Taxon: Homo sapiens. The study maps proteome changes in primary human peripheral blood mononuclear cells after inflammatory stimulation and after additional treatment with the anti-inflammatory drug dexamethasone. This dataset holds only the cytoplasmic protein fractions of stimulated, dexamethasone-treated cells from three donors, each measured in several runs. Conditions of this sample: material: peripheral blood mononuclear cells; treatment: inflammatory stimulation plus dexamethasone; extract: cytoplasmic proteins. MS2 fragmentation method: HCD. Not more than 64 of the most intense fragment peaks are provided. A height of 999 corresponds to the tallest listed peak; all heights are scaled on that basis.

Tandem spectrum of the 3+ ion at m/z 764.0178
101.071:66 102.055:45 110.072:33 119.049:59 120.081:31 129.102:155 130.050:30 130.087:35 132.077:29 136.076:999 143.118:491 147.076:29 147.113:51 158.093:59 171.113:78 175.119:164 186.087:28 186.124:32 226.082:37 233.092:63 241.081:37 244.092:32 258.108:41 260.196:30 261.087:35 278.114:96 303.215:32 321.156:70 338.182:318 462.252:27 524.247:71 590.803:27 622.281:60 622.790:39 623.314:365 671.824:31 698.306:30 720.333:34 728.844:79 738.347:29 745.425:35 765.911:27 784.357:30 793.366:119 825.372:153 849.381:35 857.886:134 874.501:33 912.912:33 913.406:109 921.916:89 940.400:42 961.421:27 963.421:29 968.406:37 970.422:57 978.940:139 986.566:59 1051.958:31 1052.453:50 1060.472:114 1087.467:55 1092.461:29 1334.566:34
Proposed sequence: GIYNQEENVRFDSDVGEYR
Confidence in the match: secure
Monoisotopic mass: 2289.0298 Da | Precursor error: +0.8 ppm | Matched intensity: 79% | Cleavages seen: 15 of 18 | Observed mass: 2289.032 Da | Residues the ladder does not order: G1-I2, V9-R10, G16-E17
Labelled peaks:
m/z 101.071: immonium Q
m/z 102.055: immonium E
m/z 120.081: immonium F
m/z 136.076: immonium Y
m/z 143.118: a2
m/z 158.093: y1-NH3
m/z 171.113: b2
m/z 175.119: y1
m/z 226.082: int. EN-H2O
m/z 244.092: int. EN
m/z 258.108: int. QE
m/z 278.114: int. YN
m/z 321.156: y2-NH3
m/z 338.182: y2
m/z 524.247: y4
m/z 623.314: y5
m/z 671.824: y11(2+)
m/z 720.333: y6-H2O
m/z 728.844: y12(2+)
m/z 738.347: y6
m/z 784.357: y13-H2O(2+)
m/z 793.366: y13(2+)
m/z 825.372: y7
m/z 849.381: y14-NH3(2+)
m/z 857.886: y14(2+)
m/z 912.912: y15-H2O(2+)
m/z 913.406: y15-NH3(2+)
m/z 921.916: y15(2+)
m/z 940.400: y8
m/z 970.422: y16-NH3(2+)
m/z 978.940: y16(2+)
m/z 1051.958: y17-NH3(2+)
m/z 1052.453: y17-NH3(2+) iso1
m/z 1060.472: y17(2+)
m/z 1087.467: y9